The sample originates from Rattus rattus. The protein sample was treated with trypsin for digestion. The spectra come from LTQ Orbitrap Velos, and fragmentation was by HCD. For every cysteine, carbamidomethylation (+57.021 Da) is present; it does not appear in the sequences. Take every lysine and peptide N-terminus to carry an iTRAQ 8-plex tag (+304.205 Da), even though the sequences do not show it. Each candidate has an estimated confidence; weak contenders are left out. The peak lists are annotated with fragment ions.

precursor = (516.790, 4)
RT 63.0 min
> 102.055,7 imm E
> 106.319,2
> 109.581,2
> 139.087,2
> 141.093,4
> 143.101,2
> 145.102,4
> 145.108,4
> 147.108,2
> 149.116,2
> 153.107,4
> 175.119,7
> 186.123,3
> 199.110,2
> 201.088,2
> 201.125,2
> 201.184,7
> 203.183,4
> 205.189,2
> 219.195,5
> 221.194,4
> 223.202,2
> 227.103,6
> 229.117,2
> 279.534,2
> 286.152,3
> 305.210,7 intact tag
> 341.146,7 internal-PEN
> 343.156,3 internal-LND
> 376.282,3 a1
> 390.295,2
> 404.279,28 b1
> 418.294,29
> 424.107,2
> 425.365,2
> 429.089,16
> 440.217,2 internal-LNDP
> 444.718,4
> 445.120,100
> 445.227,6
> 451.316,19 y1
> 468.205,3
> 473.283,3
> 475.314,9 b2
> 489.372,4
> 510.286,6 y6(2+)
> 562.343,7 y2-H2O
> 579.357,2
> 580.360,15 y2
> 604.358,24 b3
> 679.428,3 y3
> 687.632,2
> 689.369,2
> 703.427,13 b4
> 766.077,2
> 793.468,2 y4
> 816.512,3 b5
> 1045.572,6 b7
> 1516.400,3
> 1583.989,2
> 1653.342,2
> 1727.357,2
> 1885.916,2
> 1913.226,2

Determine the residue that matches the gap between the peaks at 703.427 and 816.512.
Gap 113.085: leucine or isoleucine (L/I), residue mass 113.084.

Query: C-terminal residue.
K, that is, lysine.

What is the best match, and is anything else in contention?
VAEVLNDPENVEK [0.99]

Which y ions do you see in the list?
y1, y2, y3, y4 and y6.

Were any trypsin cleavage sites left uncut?
Missed sites: 0.

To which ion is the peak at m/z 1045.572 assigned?
m/z 1045.572 represents b7, namely the first 7 residues (VAEVLND), charge 1+.

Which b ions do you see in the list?
b1, b2, b3, b4, b5 and b7.